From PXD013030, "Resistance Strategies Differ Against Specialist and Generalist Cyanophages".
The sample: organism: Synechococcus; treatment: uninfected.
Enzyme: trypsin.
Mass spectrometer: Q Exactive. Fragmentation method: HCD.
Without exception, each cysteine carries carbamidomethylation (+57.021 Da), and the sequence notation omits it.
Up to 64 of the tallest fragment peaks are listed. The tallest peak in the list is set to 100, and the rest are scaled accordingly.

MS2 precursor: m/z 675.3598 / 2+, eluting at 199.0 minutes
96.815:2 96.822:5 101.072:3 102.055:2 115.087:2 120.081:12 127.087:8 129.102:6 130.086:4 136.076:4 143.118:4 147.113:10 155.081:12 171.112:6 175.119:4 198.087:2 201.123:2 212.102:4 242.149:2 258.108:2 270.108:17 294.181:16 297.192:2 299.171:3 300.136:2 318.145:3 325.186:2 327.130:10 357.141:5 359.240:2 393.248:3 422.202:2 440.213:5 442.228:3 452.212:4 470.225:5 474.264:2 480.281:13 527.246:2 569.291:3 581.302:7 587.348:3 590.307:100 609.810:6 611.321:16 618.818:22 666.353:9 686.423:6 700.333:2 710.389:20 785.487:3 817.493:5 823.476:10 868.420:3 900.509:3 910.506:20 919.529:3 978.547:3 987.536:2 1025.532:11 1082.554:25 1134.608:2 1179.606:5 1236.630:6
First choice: LGPGDSLVMSVFK
ID confidence: 99%
Not ruled out: -
Modified residues: none | Calculated mass: 1348.7061 Da | Precursor error: -0.8 ppm | Cleavages seen: 12 of 12 | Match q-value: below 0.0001 | Observed mass: 1348.705 Da | Stretches of unproven order: none
Identified fragments:
  590.307 y11++
  1082.554 y10+
  618.818 y12++
  910.506 y8+
  710.389 y6+
  270.108 internal PGD
  294.181 y2+
  611.321 y5+
  480.281 y4+
  155.081 internal GP
  120.081 immonium F
  1025.532 y9+
  327.130 internal GPGD
  823.476 y7+
  147.113 y1+
  666.353 p-H2O++
  127.087 internal GP-CO
  581.302 y11-H2O++
  609.810 y12-H2O++
  1236.630 y12+
  171.112 b2+
  129.102 y1-H2O+
  1179.606 y11+
  357.141 internal PGDS
  470.225 internal PGDSL
  440.213 b5+
  130.086 y1-NH3+
  143.118 a2+
  212.102 internal GPG
  318.145 internal VMS
  569.291 internal PGDSLV
  393.248 y3+
  527.246 b6+
  297.192 a4+
  422.202 b5-H2O+
  300.136 internal VMS-H2O
  325.186 b4+
  201.123 internal SL